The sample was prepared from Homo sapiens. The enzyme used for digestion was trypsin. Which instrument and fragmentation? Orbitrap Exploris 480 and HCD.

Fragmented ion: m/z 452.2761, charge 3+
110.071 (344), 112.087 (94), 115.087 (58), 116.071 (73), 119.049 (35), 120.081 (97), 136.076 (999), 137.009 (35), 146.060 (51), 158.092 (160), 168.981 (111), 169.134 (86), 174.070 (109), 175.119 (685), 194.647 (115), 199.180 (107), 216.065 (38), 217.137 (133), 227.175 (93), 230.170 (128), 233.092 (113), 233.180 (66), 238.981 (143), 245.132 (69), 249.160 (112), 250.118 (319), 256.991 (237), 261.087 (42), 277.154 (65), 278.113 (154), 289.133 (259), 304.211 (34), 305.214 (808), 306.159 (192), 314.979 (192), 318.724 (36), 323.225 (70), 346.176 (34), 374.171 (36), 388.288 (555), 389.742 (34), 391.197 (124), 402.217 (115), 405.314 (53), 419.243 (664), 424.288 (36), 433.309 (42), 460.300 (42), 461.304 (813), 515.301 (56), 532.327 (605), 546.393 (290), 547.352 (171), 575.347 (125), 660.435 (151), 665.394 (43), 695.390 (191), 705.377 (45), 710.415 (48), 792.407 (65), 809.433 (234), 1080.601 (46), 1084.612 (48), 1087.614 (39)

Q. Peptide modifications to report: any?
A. Yes. Modification(s): a TMTpro tag on K2.

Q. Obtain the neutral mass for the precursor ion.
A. A neutral mass of 1353.806 Da follows from (m/z − 1.00728) × 3.

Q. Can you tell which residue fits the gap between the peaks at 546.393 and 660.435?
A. The step is 114.042; asparagine (N) has residue mass 114.043 and matches it.

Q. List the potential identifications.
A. IK(+304.21)NYILMR, very high, 99%

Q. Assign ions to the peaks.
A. immonium Y = 136.076 | tag ion = 305.214 | y1 = 175.119 | y3 = 419.243 | y4 = 532.327 | int(NY-CO) = 250.118 | b2 = 546.393 | y2-NH3 = 289.133 | y6 = 809.433 | y2 = 306.159 | y5 = 695.390 | int(K(+304.21)N) = 547.352 | y1-NH3 = 158.092 | int(NY) = 278.113 | b3 = 660.435 | int(LM-CO) = 217.137 | int(NYI) = 391.197 | y3-NH3 = 402.217 | int(YI-CO) = 249.160 | int(IL-CO) = 199.180 | immonium R-NH3 = 112.087 | int(IL) = 227.175 | int(LM) = 245.132 | y6-NH3 = 792.407 | int(YI) = 277.154 | y4-NH3 = 515.301 | int(K(+304.21)NY) = 710.415

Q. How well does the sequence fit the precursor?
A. Error -4.6 ppm vs. calculated m/z 452.2782.

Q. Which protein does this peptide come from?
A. Matrin-3 (MATR3, P43243), residues 523 to 530.

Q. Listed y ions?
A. y1, y2, y3, y4, y5 and y6.

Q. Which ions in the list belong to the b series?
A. b2 and b3.